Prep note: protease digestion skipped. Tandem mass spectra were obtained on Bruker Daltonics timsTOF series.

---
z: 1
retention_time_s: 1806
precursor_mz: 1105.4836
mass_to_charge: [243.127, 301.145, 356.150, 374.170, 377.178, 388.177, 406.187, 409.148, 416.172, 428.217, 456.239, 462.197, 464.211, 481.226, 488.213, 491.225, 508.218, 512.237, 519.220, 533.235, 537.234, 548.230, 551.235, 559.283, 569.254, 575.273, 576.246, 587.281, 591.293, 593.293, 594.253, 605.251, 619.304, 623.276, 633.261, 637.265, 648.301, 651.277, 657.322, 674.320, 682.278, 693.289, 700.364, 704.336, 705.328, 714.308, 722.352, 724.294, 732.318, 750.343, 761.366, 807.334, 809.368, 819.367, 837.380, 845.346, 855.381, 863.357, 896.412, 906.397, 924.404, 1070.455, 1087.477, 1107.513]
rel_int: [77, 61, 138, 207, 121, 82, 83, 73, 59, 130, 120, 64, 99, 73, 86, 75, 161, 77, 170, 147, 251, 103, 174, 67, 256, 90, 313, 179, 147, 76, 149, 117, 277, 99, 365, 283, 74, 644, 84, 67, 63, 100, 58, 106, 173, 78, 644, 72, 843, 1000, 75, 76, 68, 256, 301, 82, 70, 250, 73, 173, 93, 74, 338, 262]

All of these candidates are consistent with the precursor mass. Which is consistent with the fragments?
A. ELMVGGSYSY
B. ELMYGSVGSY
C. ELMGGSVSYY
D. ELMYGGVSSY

Option D: ELMYGGVSSY. How many b and y ions match? 11 for A, 10 for B, 8 for C and 13 for D.

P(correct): 0.99
Explained peaks:
- b2+, 243.127
- GGVS internal, 301.145
- y3+, 356.150
- b3+, 374.170
- YGGV internal, 377.178
- MYGG internal, 409.148
- y5+, 512.237
- b4+, 537.234
- y6-H2O+, 551.235
- y6+, 569.254
- b5-H2O+, 576.246
- b5+, 594.253
- a6+, 623.276
- b6-H2O+, 633.261
- b6+, 651.277
- y7-H2O+, 714.308
- a7+, 722.352
- y7+, 732.318
- b7+, 750.343
- b8-H2O+, 819.367
- b8+, 837.380
- y8-H2O+, 845.346
- y8+, 863.357
- a9+, 896.412
- b9-H2O+, 906.397
- b9+, 924.404
- p-H2O+, 1087.477